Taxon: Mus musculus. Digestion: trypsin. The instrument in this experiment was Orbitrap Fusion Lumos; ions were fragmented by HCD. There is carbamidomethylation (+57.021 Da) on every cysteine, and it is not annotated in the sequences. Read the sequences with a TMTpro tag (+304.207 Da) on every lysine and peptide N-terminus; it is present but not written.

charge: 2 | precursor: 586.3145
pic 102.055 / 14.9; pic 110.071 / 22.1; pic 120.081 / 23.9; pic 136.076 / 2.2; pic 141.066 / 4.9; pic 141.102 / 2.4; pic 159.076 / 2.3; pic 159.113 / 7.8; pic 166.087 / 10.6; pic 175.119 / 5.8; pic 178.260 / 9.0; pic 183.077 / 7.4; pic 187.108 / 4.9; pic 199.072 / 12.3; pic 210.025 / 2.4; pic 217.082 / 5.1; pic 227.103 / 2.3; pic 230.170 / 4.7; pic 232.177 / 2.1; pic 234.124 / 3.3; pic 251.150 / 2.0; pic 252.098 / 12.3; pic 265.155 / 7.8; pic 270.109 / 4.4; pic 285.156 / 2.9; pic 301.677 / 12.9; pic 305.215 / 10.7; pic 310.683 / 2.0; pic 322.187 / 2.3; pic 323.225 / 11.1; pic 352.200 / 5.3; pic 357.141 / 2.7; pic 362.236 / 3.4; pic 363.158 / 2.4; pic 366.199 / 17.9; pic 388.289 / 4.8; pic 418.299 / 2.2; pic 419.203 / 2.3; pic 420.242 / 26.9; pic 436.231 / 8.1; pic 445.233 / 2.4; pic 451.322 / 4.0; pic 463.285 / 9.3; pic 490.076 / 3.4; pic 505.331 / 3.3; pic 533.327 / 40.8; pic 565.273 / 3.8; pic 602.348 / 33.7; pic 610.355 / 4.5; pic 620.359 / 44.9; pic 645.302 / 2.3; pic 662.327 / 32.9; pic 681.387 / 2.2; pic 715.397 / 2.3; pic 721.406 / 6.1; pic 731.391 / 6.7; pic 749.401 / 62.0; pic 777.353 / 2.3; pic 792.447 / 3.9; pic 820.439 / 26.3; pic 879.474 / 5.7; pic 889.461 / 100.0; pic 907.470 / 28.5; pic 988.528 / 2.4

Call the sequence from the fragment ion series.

The precursor's neutral mass is 1170.614 Da, given m/z 586.3145 and charge 2+.

b series (read from the N-terminus; start 1.007, a proton):
b1 420.242: +419.235 = D with the terminal +304.21
b2 533.327: +113.085 = L/I
b3 620.359: +87.032 = S
b4 749.401: +129.042 = E
b5 820.439: +71.038 = A
b6 907.470: +87.031 = S
Gap between the last b ion and the whole peptide (MH+, less water): 246.14 = a gap (could be F + V, in either order)

These singly charged ions give only part of the sequence: DLSEAS<gap 246.14>. Mass does not tell L from I, so L stands for either.

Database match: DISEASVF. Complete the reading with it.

- VF: calculated 246.137, observed 246.14
Calculated mass 1170.609 Da; observed 1170.614 Da.

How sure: secure
What each peak is: [(102.055, "immonium E"), (120.081, "immonium F"), (141.066, "int(AS-H2O)"), (159.076, "int(AS)"), (159.113, "int(SV-CO)"), (166.087, "y(1)"), (187.108, "int(SV)"), (199.072, "int(SE-H2O)"), (217.082, "int(SE)"), (265.155, "y(2)"), (305.215, "tag ion"), (420.242, "b(1)"), (505.331, "a(2)"), (533.327, "b(2)"), (602.348, "b(3)-H2O"), (620.359, "b(3)"), (721.406, "a(4)"), (731.391, "b(4)-H2O"), (749.401, "b(4)"), (792.447, "a(5)"), (820.439, "b(5)"), (879.474, "a(6)"), (889.461, "b(6)-H2O"), (907.470, "b(6)"), (988.528, "b(7)-H2O")]